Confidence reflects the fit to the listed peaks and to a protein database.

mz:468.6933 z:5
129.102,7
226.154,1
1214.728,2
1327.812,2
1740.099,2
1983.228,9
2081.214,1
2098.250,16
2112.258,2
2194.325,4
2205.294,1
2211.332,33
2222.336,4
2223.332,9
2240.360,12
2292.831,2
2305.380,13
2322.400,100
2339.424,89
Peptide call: KLDKDRKKILERKAKSRQV [0.90]
Elemental formula: C101H187N35O28; Calculated mass: 2338.4285 Da; Matched intensity: 54%; Backbone bonds with an ion: 7 of 18; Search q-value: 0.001; Order not fixed by the main ion series: K4-D5, R6-K8, L10-Q18
Annotation: 1214.728 (y_10), 1327.812 (y_11), 1740.099 (y_14), 1983.228 (y_16), 2081.214 (y_17-NH3), 2098.250 (y_17), 2211.332 (y_18), 2222.336 (b_18), 2223.332 (b_18+i), 2339.424 (parent)

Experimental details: This sample is of Bos taurus origin. Measurement was carried out with no protease digestion.